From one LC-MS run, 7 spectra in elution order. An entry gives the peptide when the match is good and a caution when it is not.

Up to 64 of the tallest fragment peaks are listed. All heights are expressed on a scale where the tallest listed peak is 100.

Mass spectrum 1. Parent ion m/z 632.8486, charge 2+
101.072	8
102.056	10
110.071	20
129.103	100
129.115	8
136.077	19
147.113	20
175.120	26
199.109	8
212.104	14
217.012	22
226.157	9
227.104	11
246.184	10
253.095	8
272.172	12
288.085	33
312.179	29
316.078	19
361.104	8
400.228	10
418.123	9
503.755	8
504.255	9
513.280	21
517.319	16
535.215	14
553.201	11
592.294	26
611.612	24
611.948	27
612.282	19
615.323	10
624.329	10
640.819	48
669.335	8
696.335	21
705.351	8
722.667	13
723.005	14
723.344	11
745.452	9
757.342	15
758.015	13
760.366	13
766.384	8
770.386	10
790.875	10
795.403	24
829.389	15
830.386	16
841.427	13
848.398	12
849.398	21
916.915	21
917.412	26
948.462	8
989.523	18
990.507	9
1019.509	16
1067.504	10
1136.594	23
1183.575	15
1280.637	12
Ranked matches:
1. KFDETVEVAVK - fairly confident, 90%
Order not fixed by the main ion series: D3-E4, T5-E7
Matched peaks:
102.056	immonium E
129.103	y1-H2O
147.113	y1
246.184	y2
624.329	parent-NH3^2+
745.452	y7
849.398	b7
948.462	b8
989.523	y9
1019.509	b9
1136.594	y10

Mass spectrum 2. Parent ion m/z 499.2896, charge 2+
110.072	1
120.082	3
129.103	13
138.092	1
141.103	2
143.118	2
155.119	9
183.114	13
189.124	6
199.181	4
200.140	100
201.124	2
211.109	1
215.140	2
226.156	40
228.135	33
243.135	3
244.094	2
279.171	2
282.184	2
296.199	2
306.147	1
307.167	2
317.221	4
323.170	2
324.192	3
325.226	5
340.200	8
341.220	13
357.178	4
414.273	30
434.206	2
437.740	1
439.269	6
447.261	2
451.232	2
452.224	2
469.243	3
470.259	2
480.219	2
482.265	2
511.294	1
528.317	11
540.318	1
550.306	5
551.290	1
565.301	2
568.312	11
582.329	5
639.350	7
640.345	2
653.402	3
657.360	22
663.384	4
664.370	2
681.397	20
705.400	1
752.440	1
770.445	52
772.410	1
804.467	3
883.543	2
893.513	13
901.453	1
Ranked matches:
1. NLLENPKVA - confident, 99%
Order not fixed by the main ion series: N1-L2, V8-A9
Matched peaks:
189.124	y2
200.140	a2
211.109	b2-NH3
215.140	internal-LE-CO
226.156	internal-PK
228.135	b2
243.135	internal-LE
244.094	internal-EN
317.221	y3
324.192	b3-NH3
325.226	internal-PKV
340.200	internal-NPK
341.220	b3
357.178	internal-LEN
414.273	y4
439.269	internal-NPKV
469.243	internal-ENPK
470.259	b4
511.294	y5-NH3
528.317	y5
639.350	y6-H2O
657.360	y6
752.440	y7-H2O
770.445	y7

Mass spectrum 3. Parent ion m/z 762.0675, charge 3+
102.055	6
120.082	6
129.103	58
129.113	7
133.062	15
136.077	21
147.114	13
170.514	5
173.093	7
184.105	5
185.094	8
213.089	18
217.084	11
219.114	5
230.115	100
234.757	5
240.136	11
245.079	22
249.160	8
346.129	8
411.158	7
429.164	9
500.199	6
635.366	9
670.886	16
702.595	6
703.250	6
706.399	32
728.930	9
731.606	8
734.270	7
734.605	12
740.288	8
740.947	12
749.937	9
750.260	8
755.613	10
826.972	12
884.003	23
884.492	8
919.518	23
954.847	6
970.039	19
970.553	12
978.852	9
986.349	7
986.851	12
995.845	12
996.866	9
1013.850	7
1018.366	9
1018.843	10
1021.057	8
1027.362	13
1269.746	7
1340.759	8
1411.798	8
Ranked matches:
1. DETTANQIAAGEVVERPASVVK - fairly confident, 90%
Order not fixed by the main ion series: D1-E2, Q7-I8, G11-V21
Matched peaks:
102.055	immonium E
129.103	y1-H2O
129.113	immonium R
147.114	y1
217.084	a2
245.079	b2
346.129	b3
429.164	b4-H2O
500.199	b5-H2O
635.366	y12^2+
670.886	y13^2+
706.399	y14^2+
826.972	y16^2+
884.003	y17^2+
919.518	y18^2+
970.039	y19^2+
1340.759	y13
1411.798	y14

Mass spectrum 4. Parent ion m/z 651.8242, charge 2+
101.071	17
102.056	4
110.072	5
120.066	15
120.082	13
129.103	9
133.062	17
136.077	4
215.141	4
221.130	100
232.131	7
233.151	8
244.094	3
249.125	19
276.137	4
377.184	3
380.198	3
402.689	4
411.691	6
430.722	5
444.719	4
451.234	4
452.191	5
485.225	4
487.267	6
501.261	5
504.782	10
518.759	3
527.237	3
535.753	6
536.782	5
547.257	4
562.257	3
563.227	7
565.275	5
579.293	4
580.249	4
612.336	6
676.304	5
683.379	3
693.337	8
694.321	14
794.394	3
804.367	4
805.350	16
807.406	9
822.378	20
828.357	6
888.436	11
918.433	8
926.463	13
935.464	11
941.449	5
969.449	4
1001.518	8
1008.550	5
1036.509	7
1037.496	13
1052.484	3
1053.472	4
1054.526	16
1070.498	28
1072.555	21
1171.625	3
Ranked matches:
1. TFQDQAHLEIT - confident, 99%
Order not fixed by the main ion series: T1-F2, D4-Q5, H7-L8
Matched peaks:
101.071	immonium Q
102.056	y1-H2O
110.072	immonium H
120.066	y1
120.082	immonium F
215.141	y2-H2O
221.130	a2
233.151	y2
244.094	internal-QD
249.125	b2
276.137	internal-FQ
377.184	b3
380.198	internal-HLE
451.234	internal-AHLE
452.191	internal-DQAH
518.759	y9-H2O^2+
527.237	b9-NH3^2+
535.753	b9^2+
612.336	y5
683.379	y6
926.463	y8
941.449	b8
1036.509	y9-H2O
1037.496	y9-NH3
1052.484	b9-H2O
1053.472	b9-NH3
1054.526	y9
1070.498	b9

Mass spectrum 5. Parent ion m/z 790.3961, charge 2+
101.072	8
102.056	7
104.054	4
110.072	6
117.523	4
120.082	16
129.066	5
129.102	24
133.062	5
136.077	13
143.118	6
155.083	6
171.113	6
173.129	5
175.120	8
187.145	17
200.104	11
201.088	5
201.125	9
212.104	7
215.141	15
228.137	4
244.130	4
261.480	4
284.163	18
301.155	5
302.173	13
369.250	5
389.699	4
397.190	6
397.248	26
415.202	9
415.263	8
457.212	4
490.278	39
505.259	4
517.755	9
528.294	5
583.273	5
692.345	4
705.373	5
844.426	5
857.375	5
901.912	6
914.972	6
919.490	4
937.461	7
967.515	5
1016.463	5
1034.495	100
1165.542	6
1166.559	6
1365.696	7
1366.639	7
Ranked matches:
1. TISLMPGTSSDPAFR - confident, 99%
Order not fixed by the main ion series: T1-I2, G7-S9, S10-D11, P12-F14
Matched peaks:
104.054	immonium M
120.082	immonium F
155.083	internal-PG
173.129	internal-IS-CO
175.120	y1
187.145	a2
201.125	internal-IS
215.141	b2
284.163	b3-H2O
302.173	b3
397.248	b4-H2O
415.263	b4
490.278	y4
517.755	y10^2+
528.294	b5-H2O
583.273	y11^2+
692.345	y6
937.461	y9
1034.495	y10
1165.542	y11

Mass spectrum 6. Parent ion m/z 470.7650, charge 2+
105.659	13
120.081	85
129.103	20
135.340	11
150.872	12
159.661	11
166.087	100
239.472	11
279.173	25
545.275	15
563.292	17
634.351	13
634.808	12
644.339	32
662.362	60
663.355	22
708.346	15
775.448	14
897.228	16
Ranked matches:
1. GEKFTVIF - leaning, 65%
Matched peaks:
120.081	immonium F
166.087	y1
279.173	y2
563.292	b5
662.362	b6
775.448	b7

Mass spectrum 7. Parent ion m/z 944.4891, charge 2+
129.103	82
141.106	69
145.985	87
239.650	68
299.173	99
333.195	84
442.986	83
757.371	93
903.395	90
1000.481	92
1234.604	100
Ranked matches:
1. LGQLELSFKDGETHWK - fairly confident, 90%
Order not fixed by the main ion series: L1-Q3, L4-L6, S7-F8, K9-D10, G11-H14, W15-K16
Matched peaks:
129.103	y1-H2O
299.173	b3
333.195	y2
757.371	y6
1000.481	y8
1234.604	y10

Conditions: Species of origin: Desulfofundulus sp. TPOSR. Recorded for this sample: strain: TPOSR (DSM 110707); genome: GCF_011393055.1; material: cells; treatment: methanol (20 mM) as electron donor; time: mid-exponential phase. The digesting enzyme was trypsin. Fragmentation by HCD; spectra measured on Orbitrap Exploris 480.